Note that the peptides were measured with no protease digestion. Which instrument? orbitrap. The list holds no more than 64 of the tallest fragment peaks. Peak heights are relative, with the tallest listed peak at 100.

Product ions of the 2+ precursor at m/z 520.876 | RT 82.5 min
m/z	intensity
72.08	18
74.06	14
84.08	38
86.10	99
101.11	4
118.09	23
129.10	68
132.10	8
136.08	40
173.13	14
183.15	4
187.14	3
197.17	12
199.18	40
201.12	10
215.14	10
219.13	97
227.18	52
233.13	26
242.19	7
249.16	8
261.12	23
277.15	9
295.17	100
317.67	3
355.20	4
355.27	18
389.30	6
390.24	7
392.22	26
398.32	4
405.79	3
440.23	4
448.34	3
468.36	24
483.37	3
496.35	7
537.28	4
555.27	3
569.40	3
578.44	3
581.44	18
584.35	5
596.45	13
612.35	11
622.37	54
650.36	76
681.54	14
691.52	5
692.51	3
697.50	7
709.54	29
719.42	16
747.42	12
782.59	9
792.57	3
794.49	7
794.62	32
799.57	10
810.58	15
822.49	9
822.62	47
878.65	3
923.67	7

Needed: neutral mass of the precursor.
The value is 1039.737 Da, the product of (m/z − 1.00728) and 2.

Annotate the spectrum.
72.08: V immonium
74.06: T immonium
84.08: K-17 immonium
86.10: L/I immonium
101.11: a1
118.09: y1
201.12: y2-18
219.13: y2
242.19: b2
355.27: b3
468.36: int(IIKI)
483.37: b4
578.44: b5-18
596.45: b5
681.54: a6
691.52: b6-18
692.51: b6-17
709.54: b6
794.62: a7
799.57: y7
822.62: b7
923.67: b8

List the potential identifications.
- KIIKIIITV: 99%